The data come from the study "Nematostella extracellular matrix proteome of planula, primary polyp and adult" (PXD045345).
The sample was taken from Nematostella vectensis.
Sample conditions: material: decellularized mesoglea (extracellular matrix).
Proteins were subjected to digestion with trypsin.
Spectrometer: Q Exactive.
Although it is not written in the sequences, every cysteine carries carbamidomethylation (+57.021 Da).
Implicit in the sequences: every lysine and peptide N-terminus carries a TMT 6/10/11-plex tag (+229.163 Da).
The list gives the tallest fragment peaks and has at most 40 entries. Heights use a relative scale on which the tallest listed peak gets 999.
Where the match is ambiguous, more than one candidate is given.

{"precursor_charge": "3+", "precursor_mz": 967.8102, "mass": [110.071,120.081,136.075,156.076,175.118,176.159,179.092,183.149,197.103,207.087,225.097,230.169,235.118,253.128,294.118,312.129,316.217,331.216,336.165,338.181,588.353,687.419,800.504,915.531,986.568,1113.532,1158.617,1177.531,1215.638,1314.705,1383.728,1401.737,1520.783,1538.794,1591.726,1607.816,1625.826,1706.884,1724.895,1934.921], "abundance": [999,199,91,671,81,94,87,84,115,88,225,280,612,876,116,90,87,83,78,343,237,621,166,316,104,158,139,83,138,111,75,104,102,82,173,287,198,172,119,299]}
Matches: {"TTGVVLDAGDGVSHSVPIYEGFAM[+15.9949]PH": "weak, 50%", "TTGVVLDAGDGVSHSVP[+15.9949]IYEGFAMPH": "weak, 45%"}
The fragments leave the site open.
Protein: Beta-centractin (NEMVEDRAFT_v1g159077, A7RID7); Location: 153-178; Protein's organism: Nematostella vectensis; Neutral mass: 2900.409 Da
Annotated peaks, assuming the first: 110.071 [immonium H] | 253.128 [y2] | 156.076 [y1] | 687.419 [b5] | 235.118 [y2-H2O] | 915.531 [b7] | 1607.816 [b15-H2O] | 230.169 [intact tag] | 588.353 [b4] | 225.097 [internal SH] | 120.081 [immonium F] | 1625.826 [b15] | 1706.884 [b16-H2O] | 800.504 [b6] | 1113.532 [y10-CH4SO] | 1158.617 [b10] | 1215.638 [b11] | 1724.895 [b16] | 294.118 [internal SHS-H2O] | 197.103 [internal SH-CO] | 1314.705 [b12] | 1401.737 [b13] | 986.568 [b8] | 1520.783 [b14-H2O] | 136.075 [immonium Y] | 312.129 [internal SHS] | 207.087 [internal SH-H2O] | 331.216 [b1] | 1177.531 [y10] | 1538.794 [b14] | 336.165 [y3-CH4SO] | 1383.728 [b13-H2O]